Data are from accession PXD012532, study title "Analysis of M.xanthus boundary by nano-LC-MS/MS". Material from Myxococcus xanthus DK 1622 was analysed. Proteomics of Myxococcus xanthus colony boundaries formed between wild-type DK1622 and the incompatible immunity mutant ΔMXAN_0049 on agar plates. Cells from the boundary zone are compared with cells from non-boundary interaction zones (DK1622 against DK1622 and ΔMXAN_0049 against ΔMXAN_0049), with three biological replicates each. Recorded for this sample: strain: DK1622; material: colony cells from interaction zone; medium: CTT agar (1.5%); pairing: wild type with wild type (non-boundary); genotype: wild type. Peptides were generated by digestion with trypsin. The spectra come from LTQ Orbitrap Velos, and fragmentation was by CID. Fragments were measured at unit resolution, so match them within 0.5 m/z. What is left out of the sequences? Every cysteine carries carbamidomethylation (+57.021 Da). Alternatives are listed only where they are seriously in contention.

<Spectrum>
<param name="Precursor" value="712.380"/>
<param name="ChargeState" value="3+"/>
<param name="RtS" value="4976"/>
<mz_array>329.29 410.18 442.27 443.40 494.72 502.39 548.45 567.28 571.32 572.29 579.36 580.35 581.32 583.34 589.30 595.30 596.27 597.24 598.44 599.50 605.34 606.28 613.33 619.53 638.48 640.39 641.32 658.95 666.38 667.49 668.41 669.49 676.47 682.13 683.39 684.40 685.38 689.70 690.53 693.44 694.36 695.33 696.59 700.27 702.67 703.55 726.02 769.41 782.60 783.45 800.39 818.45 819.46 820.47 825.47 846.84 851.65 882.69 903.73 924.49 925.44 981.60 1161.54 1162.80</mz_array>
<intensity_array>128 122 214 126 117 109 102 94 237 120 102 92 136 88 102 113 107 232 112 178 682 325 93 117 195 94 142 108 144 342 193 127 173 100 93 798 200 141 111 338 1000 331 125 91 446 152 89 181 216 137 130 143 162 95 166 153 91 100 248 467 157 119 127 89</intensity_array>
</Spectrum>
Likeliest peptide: VGPVDEVEVPASATVIELPGR as its M+1 isotope
Estimated confidence: 0.40
Runners-up: nothing close
Peak identities: 329.29 -> y3, 442.27 -> y4, 502.39 -> b10-H2O++, 571.32 -> y5, 572.29 -> y5 M+1, 581.32 -> b12-H2O++, 597.24 -> b6, 666.38 -> y6-H2O, 667.49 -> b14-H2O++, 676.47 -> b14++, 684.40 -> y6, 685.38 -> y6 M+1, 726.02 -> b15++, 769.41 -> y15++, 782.60 -> b16++, 783.45 -> y7, 846.84 -> b17++, 903.73 -> b18++, 924.49 -> b9, 925.44 -> b9 M+1, 1161.54 -> b12-H2O